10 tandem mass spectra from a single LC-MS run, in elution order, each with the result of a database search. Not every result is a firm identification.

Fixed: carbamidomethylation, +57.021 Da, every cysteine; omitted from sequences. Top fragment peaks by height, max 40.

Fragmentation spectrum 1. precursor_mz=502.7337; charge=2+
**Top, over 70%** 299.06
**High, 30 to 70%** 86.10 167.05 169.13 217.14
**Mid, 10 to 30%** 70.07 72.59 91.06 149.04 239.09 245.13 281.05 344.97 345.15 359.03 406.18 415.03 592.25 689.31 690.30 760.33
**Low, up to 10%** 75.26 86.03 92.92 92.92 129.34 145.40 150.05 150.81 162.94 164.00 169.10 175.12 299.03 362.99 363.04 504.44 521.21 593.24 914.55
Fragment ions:
217.14 → a2
86.10 → immonium L/I
345.15 → y6++
689.31 → y6
245.13 → b2
760.33 → y7
70.07 → immonium P
406.18 → y3
592.25 → y5
521.21 → y4
175.12 → y1
Leading candidate: IMAPADACR (99%)
Protein match: Isocitrate dehydrogenase [NADP] (idh, A0A0K2G8E9); Neutral mass: 1003.453 Da

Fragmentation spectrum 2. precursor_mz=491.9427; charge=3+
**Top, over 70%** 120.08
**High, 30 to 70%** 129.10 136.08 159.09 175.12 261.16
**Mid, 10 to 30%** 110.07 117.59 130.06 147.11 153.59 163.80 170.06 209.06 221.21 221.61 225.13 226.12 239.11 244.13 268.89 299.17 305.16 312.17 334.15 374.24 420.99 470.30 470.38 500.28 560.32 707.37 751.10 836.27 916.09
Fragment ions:
120.08 → immonium F
129.10 → y1-H2O
261.16 → y2
159.09 → immonium W
374.24 → y3
500.28 → b6
244.13 → y2-NH3
560.32 → y4
299.17 → b7++
226.12 → internal-GAP
147.11 → y1
Leading candidate: AKATGAPAVFWLNK (90%)
Protein match: Isocitrate dehydrogenase [NADP] (idh, A0A0K2G8E9); Neutral mass: 1472.806 Da

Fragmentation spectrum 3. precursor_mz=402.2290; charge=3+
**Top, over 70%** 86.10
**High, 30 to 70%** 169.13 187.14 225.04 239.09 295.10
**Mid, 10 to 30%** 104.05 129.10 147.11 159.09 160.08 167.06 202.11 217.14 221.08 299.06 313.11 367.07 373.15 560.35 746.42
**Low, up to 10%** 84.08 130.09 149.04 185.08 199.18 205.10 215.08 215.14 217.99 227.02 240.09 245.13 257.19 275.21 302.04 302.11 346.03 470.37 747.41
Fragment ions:
86.10 → immonium L/I
104.05 → immonium M
217.14 → a2
129.10 → y1-H2O
746.42 → y6
159.09 → immonium W
373.15 → internal-ADW
560.35 → y4
147.11 → y1
275.21 → y2
84.08 → immonium K-NH3
245.13 → b2
130.09 → y1-NH3
Leading candidate: IMTLADWVKK (99%)
Protein match: Pyruvate:ferredoxin oxidoreductase delta subunit (PorD) (porD, A0A0K2G8I3); Neutral mass: 1203.665 Da

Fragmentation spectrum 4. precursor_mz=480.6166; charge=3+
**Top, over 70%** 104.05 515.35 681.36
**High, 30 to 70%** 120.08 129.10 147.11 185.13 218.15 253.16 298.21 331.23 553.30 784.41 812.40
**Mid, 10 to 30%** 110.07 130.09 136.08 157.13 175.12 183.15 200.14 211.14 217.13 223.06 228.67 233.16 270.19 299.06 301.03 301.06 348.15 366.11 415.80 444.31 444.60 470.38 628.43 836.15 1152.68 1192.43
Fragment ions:
681.36 → b7
104.05 → immonium M
515.35 → y5
185.13 → internal-LA
553.30 → b5
298.21 → internal-LAI
129.10 → y1-H2O
253.16 → b2-NH3
784.41 → a8
812.40 → b8
218.15 → y2
147.11 → y1
331.23 → y3
270.19 → b2
444.31 → y4
157.13 → internal-LA-CO
200.14 → y2-H2O
130.09 → y1-NH3
175.12 → b3-H2O++
628.43 → y6
Leading candidate: IRPGEAGMLAILAK (99%)
Protein match: Molybdopterin molybdenumtransferase (moeA, A0A0K2GGH8); Neutral mass: 1438.828 Da

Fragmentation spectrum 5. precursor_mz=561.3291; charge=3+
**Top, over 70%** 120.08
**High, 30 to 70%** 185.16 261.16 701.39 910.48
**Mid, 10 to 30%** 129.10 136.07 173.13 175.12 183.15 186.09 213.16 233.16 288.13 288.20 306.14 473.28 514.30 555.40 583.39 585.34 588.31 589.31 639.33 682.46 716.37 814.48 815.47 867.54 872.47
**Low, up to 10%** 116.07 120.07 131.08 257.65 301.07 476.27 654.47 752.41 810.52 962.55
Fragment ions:
120.08 → b2-NH3++
583.39 → b5
716.37 → y6
514.30 → y4
872.47 → y8
175.12 → y1
867.54 → b8
288.20 → y2
682.46 → b6
585.34 → y5
555.40 → a5
257.65 → y4++
810.52 → b7
Leading candidate: RVITLVQGVMAPELR (99%)
Protein match: Cell division ATP-binding protein FtsE (ftsE, A0A0K2GG77); Neutral mass: 1680.965 Da
Probably mixed in: ASFLLDQLGR [z=2] - b3 306.14, y4 473.28, y5 588.31, y6 701.39, y7 814.48

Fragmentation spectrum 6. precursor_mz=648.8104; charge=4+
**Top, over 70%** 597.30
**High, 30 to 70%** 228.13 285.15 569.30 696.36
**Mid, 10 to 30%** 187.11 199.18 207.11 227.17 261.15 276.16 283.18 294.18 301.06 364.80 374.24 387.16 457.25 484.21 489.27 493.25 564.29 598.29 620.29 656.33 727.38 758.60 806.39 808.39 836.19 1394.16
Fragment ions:
597.30 → b5
285.15 → internal-VGQ
569.30 → a5
696.36 → b6
484.21 → b4
387.16 → b3
294.18 → y2
727.38 → y6
656.33 → y5
457.25 → y3
Leading candidate: DRDPIVSTDVGQHQMWAAQYFK (90%)
Protein match: Acetolactate synthase (ilvI, A0A0K2G8J7); Neutral mass: 2591.212 Da

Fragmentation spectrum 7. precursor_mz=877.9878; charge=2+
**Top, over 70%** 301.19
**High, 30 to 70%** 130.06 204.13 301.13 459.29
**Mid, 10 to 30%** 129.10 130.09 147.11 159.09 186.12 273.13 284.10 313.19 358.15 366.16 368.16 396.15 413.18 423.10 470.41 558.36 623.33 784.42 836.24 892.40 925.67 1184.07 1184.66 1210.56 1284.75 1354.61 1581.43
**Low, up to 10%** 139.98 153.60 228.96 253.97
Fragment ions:
459.29 → y4
301.13 → b2
358.15 → b3
273.13 → a2
129.10 → y1-H2O
159.09 → immonium W
130.09 → y1-NH3
147.11 → y1
558.36 → y5
313.19 → internal-PSK
1284.75 → y13
284.10 → b2-NH3
Leading candidate: NWGLGSDGILALVPSKK (90%)
Protein match: Diaminopimelate epimerase (dapF, A0A0K2G7Y1); Neutral mass: 1753.961 Da

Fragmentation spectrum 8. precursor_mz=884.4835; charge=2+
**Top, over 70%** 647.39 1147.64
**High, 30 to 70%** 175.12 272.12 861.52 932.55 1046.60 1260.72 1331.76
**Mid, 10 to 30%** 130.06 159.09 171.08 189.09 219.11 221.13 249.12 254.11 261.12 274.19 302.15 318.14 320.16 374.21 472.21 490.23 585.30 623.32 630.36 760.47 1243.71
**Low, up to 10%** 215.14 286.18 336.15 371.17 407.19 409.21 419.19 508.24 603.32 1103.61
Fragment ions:
1147.64 → y10
647.39 → y5
1260.72 → y11
1046.60 → y9
861.52 → y7
272.12 → b3-H2O
932.55 → y8
1331.76 → y12
175.12 → y1
760.47 → y6
320.16 → internal-TFA
249.12 → internal-TF
490.23 → b5-H2O
221.13 → internal-TF-CO
630.36 → y5-NH3
302.15 → internal-TFA-H2O
274.19 → y2
219.11 → internal-FA
189.09 → b2
1243.71 → y11-NH3
171.08 → b2-H2O
318.14 → internal-STF-H2O
261.12 → internal-PY
374.21 → internal-LPY
407.19 → internal-STFA
215.14 → internal-LT
419.19 → b4-H2O
508.24 → b5
286.18 → internal-ALT
336.15 → internal-STF
Leading candidate: TSTFALTNATLPYIVR (98%)
Protein match: Alanine dehydrogenase (ald, A0A0K2G9F4); Neutral mass: 1766.952 Da

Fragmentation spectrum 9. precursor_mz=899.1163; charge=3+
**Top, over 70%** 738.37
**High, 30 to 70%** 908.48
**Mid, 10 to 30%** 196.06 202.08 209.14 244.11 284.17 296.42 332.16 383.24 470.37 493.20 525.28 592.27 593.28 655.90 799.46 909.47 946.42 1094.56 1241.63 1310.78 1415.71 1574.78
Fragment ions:
738.37 → y6
908.48 → y8
1415.71 → b14
1094.56 → y9
493.20 → internal-PEEH
244.11 → internal-GW
332.16 → b3-H2O
383.24 → y3
Leading candidate: TTFLLAHGSTTLDGWWGIPEEHVK (60%)
Neutral mass: 2694.327 Da

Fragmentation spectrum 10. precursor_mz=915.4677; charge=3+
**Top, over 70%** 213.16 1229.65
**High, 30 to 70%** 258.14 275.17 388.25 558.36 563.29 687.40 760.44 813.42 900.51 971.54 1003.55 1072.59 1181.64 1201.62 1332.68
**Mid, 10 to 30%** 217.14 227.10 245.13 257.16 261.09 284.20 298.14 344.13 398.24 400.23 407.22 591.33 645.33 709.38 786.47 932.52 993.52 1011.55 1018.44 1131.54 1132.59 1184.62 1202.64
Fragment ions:
1229.65 → y11
1003.55 → y9
760.44 → y6
258.14 → internal-LGS
1132.59 → y10
1131.54 → b11
932.52 → y8
1018.44 → b10
298.14 → internal-PEA
Leading candidate: LTDQLGSGMDLVVWPEAATPFVLER (90%)
Protein match: Apolipoprotein N-acyltransferase (lnt, A0A0K2GCV3); Neutral mass: 2743.381 Da

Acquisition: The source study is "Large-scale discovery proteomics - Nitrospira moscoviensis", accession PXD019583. The sample was taken from Nitrospira moscoviensis. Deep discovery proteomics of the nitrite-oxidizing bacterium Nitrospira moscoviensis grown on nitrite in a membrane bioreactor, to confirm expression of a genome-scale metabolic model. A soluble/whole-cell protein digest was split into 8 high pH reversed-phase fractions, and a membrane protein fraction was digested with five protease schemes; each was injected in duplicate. The sample: run type: fraction series; strain: M-1; genome: NZ_CP011801.1; material: cells; medium: NOB mineral salts medium with nitrite; setting: membrane bioreactor, steady state; extract: soluble protein fraction, high pH reversed-phase fractionated; fraction: high pH fraction 7. Enzyme used for proteolysis: trypsin. Acquisition was done on Q Exactive.